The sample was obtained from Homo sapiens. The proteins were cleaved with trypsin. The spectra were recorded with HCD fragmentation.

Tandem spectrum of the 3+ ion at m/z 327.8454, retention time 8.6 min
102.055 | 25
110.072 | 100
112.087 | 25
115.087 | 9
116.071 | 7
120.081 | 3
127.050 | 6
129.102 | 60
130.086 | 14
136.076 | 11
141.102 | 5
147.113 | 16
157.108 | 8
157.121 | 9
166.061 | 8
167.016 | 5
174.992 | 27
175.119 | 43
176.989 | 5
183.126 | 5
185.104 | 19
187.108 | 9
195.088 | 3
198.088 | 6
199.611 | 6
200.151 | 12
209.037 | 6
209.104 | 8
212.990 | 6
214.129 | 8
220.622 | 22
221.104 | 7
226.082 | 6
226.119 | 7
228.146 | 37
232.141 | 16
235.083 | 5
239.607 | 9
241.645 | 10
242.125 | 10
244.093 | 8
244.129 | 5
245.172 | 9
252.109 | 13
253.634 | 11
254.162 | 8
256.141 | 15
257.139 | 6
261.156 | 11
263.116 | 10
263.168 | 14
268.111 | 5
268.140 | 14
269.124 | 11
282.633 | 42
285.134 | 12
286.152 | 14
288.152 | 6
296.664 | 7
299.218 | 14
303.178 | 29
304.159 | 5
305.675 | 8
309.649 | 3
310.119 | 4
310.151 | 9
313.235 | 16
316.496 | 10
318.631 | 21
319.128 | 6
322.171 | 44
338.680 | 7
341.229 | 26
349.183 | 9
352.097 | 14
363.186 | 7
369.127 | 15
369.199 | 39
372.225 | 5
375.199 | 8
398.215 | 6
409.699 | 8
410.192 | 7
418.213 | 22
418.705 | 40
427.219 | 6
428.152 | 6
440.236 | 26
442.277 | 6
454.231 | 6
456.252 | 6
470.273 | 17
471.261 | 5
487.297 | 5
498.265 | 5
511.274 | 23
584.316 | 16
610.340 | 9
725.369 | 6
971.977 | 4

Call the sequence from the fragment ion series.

The precursor at m/z 327.8454, charge 3+, has a neutral mass of 980.514 Da.

The y series goes from the C-terminus, and its starting value is water plus a proton (19.018):
y1 175.119: +156.101 = R
y2 303.178: +128.059 = Q
y3 440.236: +137.058 = H
y4 511.274: +71.038 = A
y5 610.340: +99.066 = V
y6 725.369: +115.029 = D
From the last y ion to the intact peptide (MH+): 256.15 = possibly K + Q (order not shown)

So far the sequence reads {256.15}DVAHQR, with masses in place of the unread parts.

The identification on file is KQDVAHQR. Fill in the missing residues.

256.15: KQ, 256.154 by calculation
Total: 980.515 Da calculated, 980.514 Da from the precursor.

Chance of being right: 99%
Fragment annotation: 110.07 [imm(H)]; 112.09 [imm(R-NH3)]; 120.08 [b2-H2O^2]; 157.11 [y1-H2O]; 175.12 [y1]; 220.62 [y3^2]; 256.14 [y4^2]; 286.15 [y2-NH3]; 303.18 [y2]; 305.68 [y5^2]; 322.17 [prec-NH3^3]; 363.19 [y6^2]; 418.21 [y7-H2O^2]; 418.71 [y7-NH3^2]; 427.22 [y7^2]; 440.24 [y3]; 454.23 [b4-NH3]; 471.26 [b4]; 511.27 [y4]; 610.34 [y5]; 725.37 [y6]